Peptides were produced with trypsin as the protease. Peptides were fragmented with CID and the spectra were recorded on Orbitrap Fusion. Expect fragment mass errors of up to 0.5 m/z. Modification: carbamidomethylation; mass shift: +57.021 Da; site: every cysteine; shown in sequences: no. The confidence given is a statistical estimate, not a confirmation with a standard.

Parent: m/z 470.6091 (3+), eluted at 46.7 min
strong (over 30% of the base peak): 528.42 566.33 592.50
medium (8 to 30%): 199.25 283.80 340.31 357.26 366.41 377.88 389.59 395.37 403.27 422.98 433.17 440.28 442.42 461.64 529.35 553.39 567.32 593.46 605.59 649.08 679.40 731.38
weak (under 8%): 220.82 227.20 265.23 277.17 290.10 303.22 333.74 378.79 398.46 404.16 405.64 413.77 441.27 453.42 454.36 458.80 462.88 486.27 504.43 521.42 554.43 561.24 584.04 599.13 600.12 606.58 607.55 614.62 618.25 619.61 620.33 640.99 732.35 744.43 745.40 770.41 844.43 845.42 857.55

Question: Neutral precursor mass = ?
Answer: From (m/z − 1.00728) × 3 we get 1408.805 Da.

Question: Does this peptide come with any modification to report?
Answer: None to report.

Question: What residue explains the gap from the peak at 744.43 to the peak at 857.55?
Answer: Difference 113.12, in line with leucine or isoleucine (L/I) (residue mass 113.08).

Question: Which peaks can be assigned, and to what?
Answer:
- 303.22: y2 +QR
- 440.28: y3 +H
- 553.39: y4 +L
- 333.74: y5(2+) +L
- 398.46: y6(2+) +E
- 528.42: y8(2+) +ME
- 592.50: y9(2+) +K
- 395.37: y9(3+)
- 649.08: y10(2+) +L
- 433.17: y10(3+)
- 227.20: b2 +LL
- 486.27: b4 +KM
- 744.43: b6 +EE
- 857.55: b7 +L
- 199.25: a2
- 441.27: y3 iso1
- 745.40: b6 iso1

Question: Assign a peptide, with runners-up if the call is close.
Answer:
- LLKMEELLHQR: 99%

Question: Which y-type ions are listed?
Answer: y2, y3, y4, y5, y6, y8, y9 and y10.

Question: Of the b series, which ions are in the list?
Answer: b2, b4, b6 and b7.

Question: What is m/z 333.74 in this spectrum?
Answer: m/z 333.74, ion y5(2+), the last 5 residues (LLHQR), charge 2+.

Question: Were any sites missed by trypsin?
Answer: The enzyme failed to cut after K3, giving a count of 1.